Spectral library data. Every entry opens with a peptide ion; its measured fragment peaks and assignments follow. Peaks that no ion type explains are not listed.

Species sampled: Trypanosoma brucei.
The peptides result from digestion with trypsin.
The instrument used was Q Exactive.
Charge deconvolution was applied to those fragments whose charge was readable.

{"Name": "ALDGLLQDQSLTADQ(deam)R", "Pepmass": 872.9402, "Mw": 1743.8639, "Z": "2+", "mass_to_charge": [157.13, 175.12, 185.13, 242.15, 286.14, 304.16, 357.18, 399.22, 442.27, 470.26, 591.28, 791.39, 919.44, 1034.47, 1145.49, 1162.52, 1275.61], "ab": [12.0, 33.8, 18.8, 20.4, 28.5, 100.0, 72.6, 15.6, 22.3, 16.8, 39.4, 13.1, 18.3, 70.3, 29.1, 82.7, 83.4], "annotation": ["a2+", "y1+", "b2+", "int(LQ)", "int(LDG)", "y2+", "b4+", "int(LDGL)", "a5+", "b5+", "y5+", "y7+", "y8+", "y9+", "y10-NH3+", "y10+", "y11+"]}
Match confidence: confident, 99%

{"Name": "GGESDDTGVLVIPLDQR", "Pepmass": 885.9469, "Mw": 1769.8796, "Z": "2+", "mass_to_charge": [101.07, 102.06, 115.05, 175.12, 187.07, 199.07, 216.10, 217.08, 229.12, 240.13, 244.09, 258.15, 274.10, 286.15, 303.18, 318.09, 331.12, 418.20, 428.14, 454.23, 543.17, 561.18, 611.31, 628.34, 644.21, 662.23, 701.24, 741.43, 800.31, 818.32, 840.50, 913.39, 931.40, 953.58, 1012.45, 1052.65, 1109.67], "ab": [3.2, 3.4, 2.5, 7.7, 2.9, 1.4, 2.9, 2.1, 1.4, 3.0, 7.3, 1.6, 1.3, 2.0, 47.2, 2.0, 3.1, 2.6, 1.1, 1.5, 1.9, 3.3, 5.9, 100.0, 1.3, 2.4, 3.1, 43.6, 9.3, 6.7, 31.3, 4.8, 6.7, 47.1, 3.0, 6.9, 23.1], "annotation": ["imm. Q", "imm. E", "b2+", "y1+", "int(GE)", "int(ES-H2O)", "a3+", "int(ES)", "int(LD)", "int(TGV-H2O)", "b3+", "int(TGV)", "int(GES)", "y2-NH3+", "y2+", "int(SDD)", "b4+", "y3+", "b5-H2O+", "int(PLDQ)", "b6-H2O+", "b6+", "y5-NH3+", "y5+", "b7-H2O+", "b7+", "b8-H2O+", "y6+", "b9-H2O+", "b9+", "y7+", "b10-H2O+", "b10+", "y8+", "b11-H2O+", "y9+", "y10+"]}
Match confidence: confident, 99%